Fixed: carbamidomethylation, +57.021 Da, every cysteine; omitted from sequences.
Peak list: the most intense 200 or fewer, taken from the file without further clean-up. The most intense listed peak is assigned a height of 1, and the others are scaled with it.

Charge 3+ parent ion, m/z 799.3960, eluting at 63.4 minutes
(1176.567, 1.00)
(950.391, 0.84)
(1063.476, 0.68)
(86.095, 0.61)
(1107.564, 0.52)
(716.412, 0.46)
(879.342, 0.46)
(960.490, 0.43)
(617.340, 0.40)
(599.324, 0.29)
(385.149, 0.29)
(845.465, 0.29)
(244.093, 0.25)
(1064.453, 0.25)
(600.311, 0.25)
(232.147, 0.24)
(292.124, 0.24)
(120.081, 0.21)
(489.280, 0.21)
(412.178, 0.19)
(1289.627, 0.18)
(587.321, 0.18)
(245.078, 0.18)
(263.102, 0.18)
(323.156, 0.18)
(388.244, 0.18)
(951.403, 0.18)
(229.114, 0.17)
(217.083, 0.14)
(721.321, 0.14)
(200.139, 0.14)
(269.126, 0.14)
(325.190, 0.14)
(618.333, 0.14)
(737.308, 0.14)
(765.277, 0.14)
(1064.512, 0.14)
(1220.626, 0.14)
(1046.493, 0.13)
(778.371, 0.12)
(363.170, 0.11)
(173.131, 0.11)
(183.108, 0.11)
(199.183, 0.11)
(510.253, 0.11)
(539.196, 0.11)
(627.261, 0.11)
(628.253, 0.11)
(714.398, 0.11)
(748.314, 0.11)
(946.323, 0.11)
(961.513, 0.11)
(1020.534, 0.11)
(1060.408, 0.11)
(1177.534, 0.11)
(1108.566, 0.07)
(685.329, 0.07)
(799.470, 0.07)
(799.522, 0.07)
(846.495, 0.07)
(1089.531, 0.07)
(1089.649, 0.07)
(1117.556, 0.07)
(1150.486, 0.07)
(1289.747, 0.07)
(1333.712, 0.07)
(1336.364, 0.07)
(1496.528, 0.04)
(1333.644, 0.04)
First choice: [-17.0265]-QLCDQHNALLIFDEVQTGVGR (confidence 0.99)
Calculated mass: 2395.1590 Da; Mass error: +3.0 ppm; Intensity explained: 68%; Cleavages seen: 15 of 20; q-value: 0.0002; Precursor neutral mass: 2395.166 Da; Order not shown by the fragments: Q1-C3, D4-Q5, G18-V19, G20-R21
Annotation:
* 1176.567 = b10
* 950.391 = b8
* 1063.476 = b9
* 86.095 = immonium L/I
* 1107.564 = y10
* 716.412 = y7
* 879.342 = b7
* 960.490 = y9
* 617.340 = y6
* 599.324 = y6-18
* 385.149 = b3
* 845.465 = y8
* 244.093 = int. DQ
* 600.311 = y6-17
* 232.147 = y2
* 120.081 = immonium F
* 489.280 = y5
* 1289.627 = b11
* 245.078 = int. DE
* 263.102 = int. FD
* 388.244 = y4
* 951.403 = b8 iso1
* 217.083 = int. DE-28
* 618.333 = y6 iso1
* 737.308 = a6
* 765.277 = b6
* 1220.626 = y11
* 628.253 = b5
* 1108.566 = y10 iso1
* 1089.531 = y10-18
* 1333.712 = y12

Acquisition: Phosphoproteomic-style LC-MS/MS runs of what is probably Klebsiella pneumoniae, with peptides enriched by hydroxy acid-modified metal oxide chromatography (HAMMOC). Runs include enriched samples, a precipitate fraction and a magA-labelled sample set, each in duplicate. Proteolysis: trypsin.